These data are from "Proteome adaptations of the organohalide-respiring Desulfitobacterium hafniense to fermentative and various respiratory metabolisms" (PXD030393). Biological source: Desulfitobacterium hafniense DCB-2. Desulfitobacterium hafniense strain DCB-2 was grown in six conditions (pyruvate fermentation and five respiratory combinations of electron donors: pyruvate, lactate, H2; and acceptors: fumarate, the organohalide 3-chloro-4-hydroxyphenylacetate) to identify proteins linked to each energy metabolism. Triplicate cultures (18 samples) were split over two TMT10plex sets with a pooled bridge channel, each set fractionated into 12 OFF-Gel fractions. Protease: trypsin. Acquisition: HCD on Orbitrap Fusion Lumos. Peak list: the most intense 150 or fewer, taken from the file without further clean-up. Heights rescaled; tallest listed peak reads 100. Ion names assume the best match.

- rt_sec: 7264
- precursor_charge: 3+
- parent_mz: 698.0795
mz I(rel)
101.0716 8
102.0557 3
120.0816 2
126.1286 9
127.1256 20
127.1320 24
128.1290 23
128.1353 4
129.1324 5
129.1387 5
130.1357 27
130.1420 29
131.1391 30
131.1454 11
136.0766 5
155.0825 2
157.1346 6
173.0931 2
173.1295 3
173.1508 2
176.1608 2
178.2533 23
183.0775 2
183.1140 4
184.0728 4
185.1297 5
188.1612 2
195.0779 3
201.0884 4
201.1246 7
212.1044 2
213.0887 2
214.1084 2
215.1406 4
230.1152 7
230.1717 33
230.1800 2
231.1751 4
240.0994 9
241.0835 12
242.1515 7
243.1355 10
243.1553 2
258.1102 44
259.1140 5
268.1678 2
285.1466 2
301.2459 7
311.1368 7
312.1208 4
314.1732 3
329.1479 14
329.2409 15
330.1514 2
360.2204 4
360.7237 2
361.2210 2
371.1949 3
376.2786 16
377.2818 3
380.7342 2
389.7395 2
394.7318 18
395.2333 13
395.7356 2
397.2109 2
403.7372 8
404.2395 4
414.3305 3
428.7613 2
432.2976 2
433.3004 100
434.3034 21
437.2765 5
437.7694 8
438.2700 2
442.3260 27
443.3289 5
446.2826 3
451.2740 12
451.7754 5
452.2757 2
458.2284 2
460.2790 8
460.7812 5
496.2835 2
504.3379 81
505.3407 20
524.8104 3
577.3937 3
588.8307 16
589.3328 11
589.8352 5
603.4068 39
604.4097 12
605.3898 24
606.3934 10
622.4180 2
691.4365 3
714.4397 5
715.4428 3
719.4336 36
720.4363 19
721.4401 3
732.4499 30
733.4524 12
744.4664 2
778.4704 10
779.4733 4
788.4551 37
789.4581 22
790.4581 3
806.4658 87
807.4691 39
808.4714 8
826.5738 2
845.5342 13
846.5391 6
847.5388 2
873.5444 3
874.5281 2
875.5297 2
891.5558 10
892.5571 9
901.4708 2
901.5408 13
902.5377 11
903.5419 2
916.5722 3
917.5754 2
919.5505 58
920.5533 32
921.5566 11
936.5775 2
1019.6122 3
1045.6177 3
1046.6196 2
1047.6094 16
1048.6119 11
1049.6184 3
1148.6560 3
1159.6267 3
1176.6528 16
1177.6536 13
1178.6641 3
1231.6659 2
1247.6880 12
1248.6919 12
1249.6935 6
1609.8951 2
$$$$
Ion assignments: y1 (376.2786); y2 (433.3004); y3 (504.3379); y4 (603.4068); y5 (732.4499); y6 (845.5342); y7 (916.5722); y8 (1045.6177); b1 (329.2409); b2 (442.3260); b3 (605.3898); b4 (719.4336); b5 (806.4658); b6 (919.5505); b7 (1047.6094); b8 (1176.6528); b9 (1247.6880); y5-H2O (714.4397); b5-H2O (788.4551); b6-H2O (901.5408); b8-NH3 (1159.6267); a1 (301.2459); a2 (414.3305); a3 (577.3937); a4 (691.4365); a5 (778.4704); a6 (891.5558); a7 (1019.6122); a8 (1148.6560); parent²⁺ (1046.6196); internal-AI-CO (157.1346); internal-EA-CO (173.0931); internal-SI-CO (173.1295); internal-EA-H2O (183.0775); internal-SI-H2O (183.1140); internal-AI (185.1297); internal-EA (201.0884); internal-SI (201.1246); internal-IE-CO (215.1406); internal-QE-CO (230.1152); internal-QE-H2O (240.0994); internal-IQ (242.1515); internal-IE (243.1355); internal-QE (258.1102); internal-QEA-H2O (311.1368); internal-EAI (314.1732); internal-QEA (329.1479); internal-IQE (371.1949); internal-SIQE (458.2284); imm Q (101.0716); imm E (102.0557); imm Y (136.0766); intact tag (230.1717); reporter (126.1286); reporter (127.1256); reporter (127.1320); reporter (128.1290); reporter (128.1353); reporter (129.1324); reporter (129.1387); reporter (130.1357); reporter (130.1420); reporter (131.1391); reporter (131.1454); intact tag M+1 (231.1751); internal-IQ M+1 (243.1553); internal-QE M+1 (259.1140); internal-QEA M+1 (330.1514); y1 M+1 (377.2818); y2 M+1 (434.3034); b2 M+1 (443.3289); y3 M+1 (505.3407); y4 M+1 (604.4097); b3 M+1 (606.3934); y5-H2O M+1 (715.4428); b4 M+1 (720.4363); b4 M+2 (721.4401); y5 M+1 (733.4524); a5 M+1 (779.4733); b5-H2O M+1 (789.4581); b5-H2O M+2 (790.4581); b5 M+1 (807.4691); b5 M+2 (808.4714); y6 M+1 (846.5391); y6 M+2 (847.5388); a6 M+1 (892.5571); b6-H2O M+1 (902.5377); b6-H2O M+2 (903.5419); y7 M+1 (917.5754); b6 M+1 (920.5533); b6 M+2 (921.5566); b7 M+1 (1048.6119); b7 M+2 (1049.6184); b8 M+1 (1177.6536); b8 M+2 (1178.6641); b9 M+1 (1248.6919); b9 M+2 (1249.6935)
Best candidate: [+229.1629]-VLYNSIQEAIEVAGK[+229.1629]
Posterior probability: 99%
Error: +8.8 ppm; Protein match: PAS modulated sigma54 specific transcriptional regulator, Fis family (Dhaf_2971, B8FYS1); Organism: Desulfitobacterium hafniense; Order not shown by the fragments: none